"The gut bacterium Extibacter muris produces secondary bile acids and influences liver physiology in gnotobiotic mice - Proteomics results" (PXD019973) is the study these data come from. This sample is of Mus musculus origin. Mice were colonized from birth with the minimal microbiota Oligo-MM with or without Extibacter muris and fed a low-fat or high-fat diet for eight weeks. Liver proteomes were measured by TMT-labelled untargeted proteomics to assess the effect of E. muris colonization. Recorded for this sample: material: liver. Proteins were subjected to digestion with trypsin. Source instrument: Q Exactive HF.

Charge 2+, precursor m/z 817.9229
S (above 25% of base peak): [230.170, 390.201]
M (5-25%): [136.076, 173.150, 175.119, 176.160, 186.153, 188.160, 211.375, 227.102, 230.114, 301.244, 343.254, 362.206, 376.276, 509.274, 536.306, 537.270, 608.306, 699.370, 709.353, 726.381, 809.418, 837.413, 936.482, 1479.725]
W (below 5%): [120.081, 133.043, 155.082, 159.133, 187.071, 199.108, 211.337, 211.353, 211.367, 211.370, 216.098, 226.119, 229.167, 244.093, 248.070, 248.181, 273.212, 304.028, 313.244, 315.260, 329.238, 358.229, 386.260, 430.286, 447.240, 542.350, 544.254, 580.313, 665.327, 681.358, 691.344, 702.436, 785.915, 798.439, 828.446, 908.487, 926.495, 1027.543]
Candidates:
  (tmt)-C(cam)FATQVYC(cam)K(tmt): high, 99%
Theoretical neutral mass: 1633.8362 Da
Precursor error: -3.0 ppm
Share of listed intensity explained: 68%
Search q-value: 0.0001
Measured neutral mass: 1633.831 Da
Residues whose order the peaks leave open: none
Matched peaks: imm(F) at 120.081, imm(C(cam)) at 133.043, imm(Y) at 136.076, internal TQ at 230.114, intact tag at 230.170, a1 at 362.206, y1 at 376.276, b1 at 390.201, a2 at 509.274, y2 at 536.306, b2 at 537.270, a3 at 580.313, b3 at 608.306, y3-H2O at 681.358, b4-H2O at 691.344, y3 at 699.370, b4 at 709.353, y4 at 798.439, precursor-NH3^2 at 809.418, b5 at 837.413, a6 at 908.487, y5 at 926.495, b6 at 936.482, y6 at 1027.543